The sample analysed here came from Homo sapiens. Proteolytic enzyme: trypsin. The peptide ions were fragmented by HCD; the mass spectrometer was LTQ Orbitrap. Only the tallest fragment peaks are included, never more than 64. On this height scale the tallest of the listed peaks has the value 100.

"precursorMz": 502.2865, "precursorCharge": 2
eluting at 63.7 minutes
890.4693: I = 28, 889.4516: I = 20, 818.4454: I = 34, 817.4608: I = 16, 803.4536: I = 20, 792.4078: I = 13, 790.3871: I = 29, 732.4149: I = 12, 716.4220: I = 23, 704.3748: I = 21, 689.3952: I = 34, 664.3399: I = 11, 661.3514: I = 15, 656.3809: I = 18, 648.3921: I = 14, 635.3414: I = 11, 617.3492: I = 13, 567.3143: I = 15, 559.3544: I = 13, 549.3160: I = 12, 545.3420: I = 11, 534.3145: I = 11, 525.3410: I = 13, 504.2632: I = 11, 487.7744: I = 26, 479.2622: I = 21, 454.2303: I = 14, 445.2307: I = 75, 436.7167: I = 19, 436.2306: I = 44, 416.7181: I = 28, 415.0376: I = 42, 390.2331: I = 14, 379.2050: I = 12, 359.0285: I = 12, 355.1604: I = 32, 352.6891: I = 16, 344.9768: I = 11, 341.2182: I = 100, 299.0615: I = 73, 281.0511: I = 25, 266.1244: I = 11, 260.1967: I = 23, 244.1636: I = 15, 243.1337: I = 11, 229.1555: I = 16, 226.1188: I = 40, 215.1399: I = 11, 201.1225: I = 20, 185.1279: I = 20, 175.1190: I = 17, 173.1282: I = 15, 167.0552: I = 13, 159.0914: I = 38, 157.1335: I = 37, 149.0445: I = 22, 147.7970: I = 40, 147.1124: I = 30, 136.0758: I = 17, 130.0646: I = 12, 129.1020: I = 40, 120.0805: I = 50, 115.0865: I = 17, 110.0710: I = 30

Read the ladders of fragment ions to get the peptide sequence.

A precursor at m/z 502.2865 with charge 2+ means a neutral mass of 1002.558 Da.

y series, C-terminal end first, starting from the mass of water plus a proton (19.018):
y1 147.1124: +128.0946 = K
y2 244.1636: +97.0512 = P
y3 341.2182: +97.0546 = P
y5 525.3410: +184.1228 = a gap, perhaps A + L/I
y6 656.3809: +131.0399 = M
y7 803.4536: +147.0727 = F
y8 890.4693: +87.0157 = S
Whole peptide (MH+) minus the last y ion: 113.10 = L/I

Putting the steps together: LSFM<184.1228>PPK. This is not a full sequence. L is written for L/I.

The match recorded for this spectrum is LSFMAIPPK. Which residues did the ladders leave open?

184.1228: AI, 184.121 by calculation
Calculated mass 1002.557 Da; observed 1002.558 Da.

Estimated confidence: 0.99
Peak labels: y3 at 341.2182; immonium F at 120.0805; y1-H2O at 129.1020; y1 at 147.1124; y8 at 890.4693; b2 at 201.1225; y7 at 803.4536; y6 at 656.3809; y2 at 244.1636; a2 at 173.1282; y5 at 525.3410